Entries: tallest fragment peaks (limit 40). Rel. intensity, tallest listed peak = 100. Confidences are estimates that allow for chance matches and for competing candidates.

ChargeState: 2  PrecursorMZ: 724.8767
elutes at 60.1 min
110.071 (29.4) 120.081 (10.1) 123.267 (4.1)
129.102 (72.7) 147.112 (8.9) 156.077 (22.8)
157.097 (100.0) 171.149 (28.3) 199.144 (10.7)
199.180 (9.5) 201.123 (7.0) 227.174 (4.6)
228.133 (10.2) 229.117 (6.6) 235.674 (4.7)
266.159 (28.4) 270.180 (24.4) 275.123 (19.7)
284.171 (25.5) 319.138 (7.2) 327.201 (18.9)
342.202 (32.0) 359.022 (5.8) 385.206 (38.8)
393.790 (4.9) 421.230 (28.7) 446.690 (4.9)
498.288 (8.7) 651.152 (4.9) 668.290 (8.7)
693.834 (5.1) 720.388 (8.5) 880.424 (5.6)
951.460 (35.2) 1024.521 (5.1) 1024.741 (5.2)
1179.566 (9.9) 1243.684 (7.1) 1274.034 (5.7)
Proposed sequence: [Carbamyl]-LLDIAC[Carbamidomethyl]WIHHK
Assignment confidence: 99%
PTMs: carbamylation on the N-terminus and carbamidomethylation on C6
Monoisotopic mass: 1447.7394 Da
Mass error: -0.4 ppm
Bonds covered: 9 of 10
Source protein: Cathepsin D (CTSD, P07339)
Residues: 112-122
Organism: Homo sapiens
Identified fragments:
110.071: imm(H)
129.102: a1
147.112: y1
157.097: b1
201.123: LD-CO internal
229.117: LD internal
266.159: y2-H2O
270.180: b2
275.123: HH internal
284.171: y2
342.202: LDI internal
385.206: b3
421.230: y3
498.288: b4
720.388: y5
880.424: y6
951.460: y7
1179.566: y9

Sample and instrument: The sample was taken from Homo sapiens. Experimental condition: material: lung tissue; clinical group: lung squamous cell carcinoma tumor; method: label-free LC-MS/MS, Q Exactive, basic reversed-phase fractionation; fraction: bRPLC fraction 09. Digest: trypsin. Peptide fragmentation: HCD.